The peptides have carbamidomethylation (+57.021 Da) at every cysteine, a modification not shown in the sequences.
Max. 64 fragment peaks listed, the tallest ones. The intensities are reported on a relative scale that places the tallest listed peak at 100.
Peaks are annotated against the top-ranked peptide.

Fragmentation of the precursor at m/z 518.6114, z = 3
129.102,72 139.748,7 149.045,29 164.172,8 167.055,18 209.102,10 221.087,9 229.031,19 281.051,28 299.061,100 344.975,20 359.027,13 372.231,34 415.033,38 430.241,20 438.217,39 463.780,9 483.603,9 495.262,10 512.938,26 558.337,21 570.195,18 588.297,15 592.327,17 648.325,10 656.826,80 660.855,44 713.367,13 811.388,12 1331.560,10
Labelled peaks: [(430.241, "y4"), (558.337, "y5 +K"), (372.231, "y7++ +GK"), (495.262, "y9++ +MD"), (588.297, "y11++ +AD"), (656.826, "y12++ +H"), (438.217, "y12+++"), (713.367, "y13++ +I"), (512.938, "precursor-NH3+++")]
Hits:
1) KIHADMDGKKTPRG (confident, 99%)
Precursor mass error: -1.3 ppm | Matched intensity: 34% | Organism: Homo sapiens | Precursor neutral mass: 1552.812 Da | Stretches of unproven order: A4-D5, M6-D7, G8-K9, T11-G14

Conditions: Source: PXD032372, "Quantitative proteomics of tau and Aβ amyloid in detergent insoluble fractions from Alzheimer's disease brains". This sample is of Homo sapiens origin. Sample conditions: material: frontal cortex; clinical group: Alzheimer's disease. Proteins were subjected to digestion with Lys-N. The mass spectrometer used was Orbitrap Eclipse, with HCD as the fragmentation method.